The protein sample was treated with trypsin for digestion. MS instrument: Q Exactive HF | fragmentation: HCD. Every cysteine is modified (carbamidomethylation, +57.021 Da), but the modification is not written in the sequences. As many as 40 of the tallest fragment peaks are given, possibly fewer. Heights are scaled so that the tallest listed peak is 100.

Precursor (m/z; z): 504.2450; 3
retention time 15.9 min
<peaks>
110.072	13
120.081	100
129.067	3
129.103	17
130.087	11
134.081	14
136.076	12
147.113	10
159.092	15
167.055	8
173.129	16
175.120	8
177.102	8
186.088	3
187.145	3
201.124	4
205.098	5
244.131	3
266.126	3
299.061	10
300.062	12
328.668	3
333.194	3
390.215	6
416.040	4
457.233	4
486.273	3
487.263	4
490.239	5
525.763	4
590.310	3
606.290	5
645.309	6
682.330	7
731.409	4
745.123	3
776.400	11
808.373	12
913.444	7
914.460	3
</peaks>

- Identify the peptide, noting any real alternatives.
  1. FGQGAHHGLSEGWK - 99%

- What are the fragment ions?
  147.113 (y(1)), 333.194 (y(2)), 390.215 (y(3)), 606.290 (y(5)), 776.400 (y(7)), 913.444 (y(8)), 457.233 (y(8)²⁺), 525.763 (y(9)²⁺), 682.330 (y(13)²⁺), 205.098 (b(2)), 129.103 (y(1)-H2O), 130.087 (y(1)-NH3), 645.309 (y(12)-NH3²⁺), 177.102 (a(2)), 129.067 (internal-GA), 173.129 (internal-LS-CO), 186.088 (internal-GQ), 201.124 (internal-LS), 266.126 (internal-GAH), 110.072 (immonium H), 120.081 (immonium F), 159.092 (immonium W)

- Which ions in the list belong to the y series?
  y1, y2, y3, y5, y7, y8, y9 and y13.

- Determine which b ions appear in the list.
  b2.

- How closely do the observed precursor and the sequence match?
  Expected m/z 504.2444; deviation +1.2 ppm.